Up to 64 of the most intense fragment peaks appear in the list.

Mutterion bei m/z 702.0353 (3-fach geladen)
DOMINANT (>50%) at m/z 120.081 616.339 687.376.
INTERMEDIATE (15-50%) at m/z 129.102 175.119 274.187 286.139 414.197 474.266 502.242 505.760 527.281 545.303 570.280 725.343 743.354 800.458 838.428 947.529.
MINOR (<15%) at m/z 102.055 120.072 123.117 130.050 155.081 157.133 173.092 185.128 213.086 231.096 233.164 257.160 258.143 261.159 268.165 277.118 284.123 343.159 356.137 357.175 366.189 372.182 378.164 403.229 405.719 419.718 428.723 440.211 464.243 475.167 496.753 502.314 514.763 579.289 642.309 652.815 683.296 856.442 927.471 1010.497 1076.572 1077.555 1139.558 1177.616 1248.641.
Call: (cam)-VEQLDTIATEFIAAAAEVR
Est. probability: 0.40
Alternative assignments: VE(cam)QLDTIATEFIAAAAEVR 0.30
Precursor neutral mass: 2103.084 Da
Explained peaks under the best match: {"175.119": "y1", "274.187": "y2", "403.229": "y3", "474.266": "y4", "545.303": "y5", "616.339": "y6", "687.376": "y7", "800.458": "y8", "947.529": "y9", "1076.572": "y10", "1177.616": "y11", "286.139": "b2", "414.197": "b3", "527.281": "b4", "642.309": "b5", "743.354": "b6", "856.442": "b7", "927.471": "b8", "257.160": "y2-NH3", "725.343": "b6-H2O", "838.428": "b7-H2O", "1139.558": "b10-H2O", "129.102": "a1", "258.143": "a2", "155.081": "internal AT-H2O", "157.133": "internal IA-CO", "173.092": "internal AT", "185.128": "internal IA", "213.086": "internal TE-H2O", "231.096": "internal TE", "233.164": "internal FI-CO", "261.159": "internal FI", "277.118": "internal EF", "343.159": "internal AAAE", "357.175": "internal QLD", "378.164": "internal TEF", "102.055": "imm(E)", "120.081": "imm(F)"}

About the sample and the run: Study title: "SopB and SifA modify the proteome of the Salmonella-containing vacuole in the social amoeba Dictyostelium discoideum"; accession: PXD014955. The study's record names Dictyostelium discoideum and Salmonella enterica subsp. enterica serovar Typhimurium str. 14028S. Sample conditions: fraction: gel slice 7. Enzyme: trypsin. The measurements used Q Exactive as the mass spectrometer and HCD for fragmentation.